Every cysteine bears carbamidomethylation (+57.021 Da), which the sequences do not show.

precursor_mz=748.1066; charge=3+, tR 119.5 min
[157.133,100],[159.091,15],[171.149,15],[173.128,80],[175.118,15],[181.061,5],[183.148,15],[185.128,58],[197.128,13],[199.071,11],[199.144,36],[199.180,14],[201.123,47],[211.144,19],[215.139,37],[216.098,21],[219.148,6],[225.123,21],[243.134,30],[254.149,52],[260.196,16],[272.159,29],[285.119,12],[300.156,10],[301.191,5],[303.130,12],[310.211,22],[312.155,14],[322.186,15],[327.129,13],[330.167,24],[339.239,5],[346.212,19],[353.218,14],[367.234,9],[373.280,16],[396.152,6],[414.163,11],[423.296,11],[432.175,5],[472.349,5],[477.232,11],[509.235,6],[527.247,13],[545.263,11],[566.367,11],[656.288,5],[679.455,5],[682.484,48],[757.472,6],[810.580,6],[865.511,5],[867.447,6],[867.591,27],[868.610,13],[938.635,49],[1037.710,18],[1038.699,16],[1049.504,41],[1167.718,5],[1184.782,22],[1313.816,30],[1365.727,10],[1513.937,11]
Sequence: ALSLESQSIEFVAGKPLVLLK
Certainty: 99%
Runners-up: nothing close
Mods: none
Formula: C104H176N24O30
Theoretical neutral mass: 2241.2984 Da
Mass error: -0.2 ppm
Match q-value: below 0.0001
Source protein: N-acyl-aliphatic-L-amino acid amidohydrolase (LOC100783172, I1NCV4)
Residues: 64-84
Neutral mass: 2241.298 Da
Stretches of unproven order: A1-L2, L4-Q7, S8-I9, P16-L17, L20-K21
Fragment ions:
- 157.133: a2
- 185.128: b2
- 254.149: b3-H2O
- 260.196: y2
- 272.159: b3
- 285.119: internal SQS-H2O
- 303.130: internal SQS
- 310.211: internal PLV
- 312.155: internal SLE-H2O
- 330.167: internal SLE
- 339.239: internal KPL
- 367.234: b4-H2O
- 373.280: y3
- 423.296: internal PLVL
- 432.175: internal ESQS
- 472.349: y4
- 477.232: internal SIEF
- 682.484: y6
- 757.472: y14^2+
- 810.580: y7
- 867.591: y8
- 938.635: y9
- 1037.710: y10
- 1184.782: y11
- 1313.816: y12
- 1513.937: y14

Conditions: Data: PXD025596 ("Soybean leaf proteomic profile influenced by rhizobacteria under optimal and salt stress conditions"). Species sampled: Glycine max. Sample conditions: material: leaf; setting: growth chamber, vermiculite; time: 28 days after planting. The protease here was trypsin. Instrument = Q Exactive HF.